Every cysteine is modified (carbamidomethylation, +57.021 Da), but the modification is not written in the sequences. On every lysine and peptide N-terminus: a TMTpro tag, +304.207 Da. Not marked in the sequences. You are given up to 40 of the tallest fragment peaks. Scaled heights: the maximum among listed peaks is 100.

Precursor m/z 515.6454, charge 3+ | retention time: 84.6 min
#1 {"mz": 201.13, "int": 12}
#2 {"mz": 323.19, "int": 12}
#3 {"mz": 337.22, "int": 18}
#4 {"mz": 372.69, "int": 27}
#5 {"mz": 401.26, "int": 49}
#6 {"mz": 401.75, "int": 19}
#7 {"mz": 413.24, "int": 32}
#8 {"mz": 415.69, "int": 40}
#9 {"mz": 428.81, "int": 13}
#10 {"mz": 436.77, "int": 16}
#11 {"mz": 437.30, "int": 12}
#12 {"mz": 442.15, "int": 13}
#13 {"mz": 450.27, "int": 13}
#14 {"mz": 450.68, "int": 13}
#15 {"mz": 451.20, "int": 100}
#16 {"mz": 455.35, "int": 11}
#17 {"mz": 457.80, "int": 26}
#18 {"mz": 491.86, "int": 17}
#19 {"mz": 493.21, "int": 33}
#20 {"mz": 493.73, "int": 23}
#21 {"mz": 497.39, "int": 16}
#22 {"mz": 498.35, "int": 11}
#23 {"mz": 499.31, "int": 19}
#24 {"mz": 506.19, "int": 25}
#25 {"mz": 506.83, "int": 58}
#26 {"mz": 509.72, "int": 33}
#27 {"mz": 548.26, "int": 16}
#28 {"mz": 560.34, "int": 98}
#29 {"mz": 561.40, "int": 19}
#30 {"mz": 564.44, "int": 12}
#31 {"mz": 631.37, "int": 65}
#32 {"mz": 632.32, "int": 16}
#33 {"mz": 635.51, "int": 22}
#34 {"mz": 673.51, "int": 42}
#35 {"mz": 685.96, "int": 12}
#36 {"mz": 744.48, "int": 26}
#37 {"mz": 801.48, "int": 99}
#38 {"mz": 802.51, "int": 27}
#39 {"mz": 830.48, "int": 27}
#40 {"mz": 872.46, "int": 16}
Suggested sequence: AAILAGIAFHTR (high, 99%)
Chemical formula: C65[13C]7H118N18[15N]2O17
Precursor error: -1.0 ppm
Bond coverage: 7 of 11
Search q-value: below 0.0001
Taxon: Streptomyces formicae
Neutral mass: 1543.914 Da
Order not fixed by the main ion series: A1-L4, G6-I7
Ion assignments: 401.26 y7^2 or b6^2 | 413.24 y3 | 436.77 y8^2 | 457.80 b7^2 | 493.21 y9^2 or b8^2 | 509.72 parent-18^3 | 560.34 y4 | 561.40 y4 13C | 631.37 y5 | 632.32 y5 13C | 635.51 b10^2 | 673.51 b4 | 685.96 b11^2 | 744.48 y6 or b5 | 801.48 y7 | 802.51 y7 13C | 872.46 y8

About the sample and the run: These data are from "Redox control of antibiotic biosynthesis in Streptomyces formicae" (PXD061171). Taxon: Streptomyces formicae. Experimental condition: material: whole-cell biomass; medium: SFM agar; time: 5 days growth. Peptides were generated by digestion with trypsin. The instrument was Orbitrap Eclipse, and the fragmentation method was CID. The fragment scans are low resolution (about ±0.5 m/z).